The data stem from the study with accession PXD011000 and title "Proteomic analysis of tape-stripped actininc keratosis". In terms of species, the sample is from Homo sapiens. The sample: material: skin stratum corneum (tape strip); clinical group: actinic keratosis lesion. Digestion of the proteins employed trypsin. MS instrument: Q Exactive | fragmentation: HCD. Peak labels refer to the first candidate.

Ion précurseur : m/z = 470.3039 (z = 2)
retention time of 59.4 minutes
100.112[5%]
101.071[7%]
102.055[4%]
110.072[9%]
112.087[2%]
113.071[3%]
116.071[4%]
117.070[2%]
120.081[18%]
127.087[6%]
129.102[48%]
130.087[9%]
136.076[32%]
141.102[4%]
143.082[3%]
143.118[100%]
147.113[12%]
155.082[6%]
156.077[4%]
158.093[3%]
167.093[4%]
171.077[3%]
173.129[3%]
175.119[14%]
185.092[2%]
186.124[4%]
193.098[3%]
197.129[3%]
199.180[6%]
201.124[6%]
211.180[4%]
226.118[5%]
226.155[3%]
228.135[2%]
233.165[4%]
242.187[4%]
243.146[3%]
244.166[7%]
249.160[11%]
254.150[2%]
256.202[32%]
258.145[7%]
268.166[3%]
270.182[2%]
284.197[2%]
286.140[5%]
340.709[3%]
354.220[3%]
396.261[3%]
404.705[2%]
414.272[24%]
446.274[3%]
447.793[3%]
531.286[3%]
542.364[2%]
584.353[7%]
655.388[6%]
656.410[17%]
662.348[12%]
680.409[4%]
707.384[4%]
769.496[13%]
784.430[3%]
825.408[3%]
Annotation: 147.113 = y1 +K, 414.272 = y4 +PGL, 542.364 = y5 +K, 656.410 = y6 +N, 769.496 = y7 +L, 284.197 = b2 +(cam)-LL, 680.409 = b6, 340.709 = b6^2, 129.102 = y1-H2O, 130.087 = y1-NH3, 242.187 = y2-H2O, 396.261 = y4-H2O, 143.118 = a1, 256.202 = a2, 127.087 = PG-CO internal, 155.082 = PG internal, 226.155 = KP internal, 228.135 = LN internal, 243.146 = NK internal, 268.166 = PGL internal
Peptide call: (cam)-LLNKPGLK
Confidence: fairly high
Modified residues: carbamidomethylation on the N-terminus
Theoretical neutral mass: 938.5913 Da
Matched intensity: 55%
Backbone bonds with an ion: 6 of 7
Precursor neutral mass: 938.593 Da
Stretches of unproven order: P5-G6